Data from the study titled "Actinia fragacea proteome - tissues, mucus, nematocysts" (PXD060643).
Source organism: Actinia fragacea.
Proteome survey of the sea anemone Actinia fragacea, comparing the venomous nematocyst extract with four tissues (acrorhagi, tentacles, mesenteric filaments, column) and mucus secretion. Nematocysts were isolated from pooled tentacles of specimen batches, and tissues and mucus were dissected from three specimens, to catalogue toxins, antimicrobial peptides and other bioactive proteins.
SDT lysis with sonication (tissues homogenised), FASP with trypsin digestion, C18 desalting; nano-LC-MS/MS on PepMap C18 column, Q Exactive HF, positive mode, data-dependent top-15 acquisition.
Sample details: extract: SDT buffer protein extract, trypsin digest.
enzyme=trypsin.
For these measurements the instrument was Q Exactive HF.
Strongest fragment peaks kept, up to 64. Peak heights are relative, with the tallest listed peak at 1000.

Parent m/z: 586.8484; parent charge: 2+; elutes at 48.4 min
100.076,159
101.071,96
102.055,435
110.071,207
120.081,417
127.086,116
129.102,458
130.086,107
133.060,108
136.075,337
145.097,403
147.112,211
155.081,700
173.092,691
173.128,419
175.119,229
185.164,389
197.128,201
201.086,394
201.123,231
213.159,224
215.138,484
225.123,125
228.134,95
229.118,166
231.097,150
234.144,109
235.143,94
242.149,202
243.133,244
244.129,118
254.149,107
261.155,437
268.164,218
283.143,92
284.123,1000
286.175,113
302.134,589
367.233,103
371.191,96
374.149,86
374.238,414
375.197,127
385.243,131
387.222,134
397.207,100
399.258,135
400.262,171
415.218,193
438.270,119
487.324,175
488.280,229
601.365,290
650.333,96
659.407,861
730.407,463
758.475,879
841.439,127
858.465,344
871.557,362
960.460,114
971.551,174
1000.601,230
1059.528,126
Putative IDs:
  ATEIVATILNK (99%)
Chemical formula: C52H93N13O17; Mass error: +0.9 ppm; Cleavages seen: 8 of 10; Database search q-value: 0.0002; Protein match: Titin-like (LOC116304391, A0A6P8ISM0); Residues: 164-174; Neutral mass: 1171.682 Da; Order not fixed by the main ion series: A1-T2, A6-T7
Peak assignments:
mz,ion
102.06,immonium E
129.10,y1-H2O
130.09,y1-NH3
145.10,a2
147.11,y1
155.08,b2-H2O
173.09,b2
185.16,internal IV-CO
197.13,internal TI-H2O
213.16,internal IV
215.14,internal TI
225.12,internal EI-H2O
228.13,internal LN
231.10,internal TE
243.13,internal EI
244.13,y2-NH3
261.16,y2
284.12,b3-H2O
286.18,y5-NH3++
302.13,b3
374.24,y3
385.24,internal IVAT
387.22,a4
397.21,b4-H2O
399.26,internal ATIL
415.22,b4
487.32,y4
659.41,y6
758.48,y7
871.56,y8
1000.60,y9